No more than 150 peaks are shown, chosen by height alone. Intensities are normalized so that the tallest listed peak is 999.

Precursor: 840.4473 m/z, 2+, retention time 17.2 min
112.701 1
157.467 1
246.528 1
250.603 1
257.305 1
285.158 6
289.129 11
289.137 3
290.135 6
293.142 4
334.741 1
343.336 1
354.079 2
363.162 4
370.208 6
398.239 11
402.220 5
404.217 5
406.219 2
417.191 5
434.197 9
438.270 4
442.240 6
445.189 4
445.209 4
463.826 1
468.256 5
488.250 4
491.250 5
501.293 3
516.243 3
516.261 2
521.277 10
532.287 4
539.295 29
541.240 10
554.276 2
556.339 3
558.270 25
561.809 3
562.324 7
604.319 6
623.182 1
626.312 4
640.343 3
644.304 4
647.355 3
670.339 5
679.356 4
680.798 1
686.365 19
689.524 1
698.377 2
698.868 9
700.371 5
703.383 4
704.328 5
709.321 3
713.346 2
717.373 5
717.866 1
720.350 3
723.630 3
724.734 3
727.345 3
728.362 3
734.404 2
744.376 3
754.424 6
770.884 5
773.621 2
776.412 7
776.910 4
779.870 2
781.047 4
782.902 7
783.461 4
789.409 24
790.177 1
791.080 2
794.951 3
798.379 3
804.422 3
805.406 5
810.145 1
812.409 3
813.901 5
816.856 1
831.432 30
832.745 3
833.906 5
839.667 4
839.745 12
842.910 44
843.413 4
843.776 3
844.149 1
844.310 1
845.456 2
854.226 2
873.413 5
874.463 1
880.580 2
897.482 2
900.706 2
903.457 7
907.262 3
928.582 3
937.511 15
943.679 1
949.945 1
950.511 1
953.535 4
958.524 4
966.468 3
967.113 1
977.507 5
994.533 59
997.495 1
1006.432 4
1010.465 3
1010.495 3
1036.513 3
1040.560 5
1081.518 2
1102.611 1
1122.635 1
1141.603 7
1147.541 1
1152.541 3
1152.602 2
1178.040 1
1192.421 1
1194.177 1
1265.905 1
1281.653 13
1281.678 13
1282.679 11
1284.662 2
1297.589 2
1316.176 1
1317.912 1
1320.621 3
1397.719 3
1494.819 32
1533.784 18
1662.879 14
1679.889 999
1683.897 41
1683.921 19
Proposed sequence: GQVLC(+57.02)KPGSITPH(+57.02)TK
Assignment confidence: 0.35
Fragment matches:
285.158: b3
398.239: b4
442.240: y3
539.295: y4
541.240: b5-NH3
558.270: b5
640.343: y5
686.365: b6
698.377: y12^2+
897.482: y8
977.507: y9-NH3
994.533: y9
1040.560: b10
1122.635: y10
1141.603: b11
1494.819: y13
1533.784: b14
1679.889: p

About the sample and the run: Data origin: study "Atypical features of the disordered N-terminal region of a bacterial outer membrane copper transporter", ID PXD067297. Species: Caulobacter vibrioides NA1000. The sample: strain: NA1000; medium: PYE. Protein digestion was performed with trypsin. Tandem mass spectra were obtained on timsTOF Pro.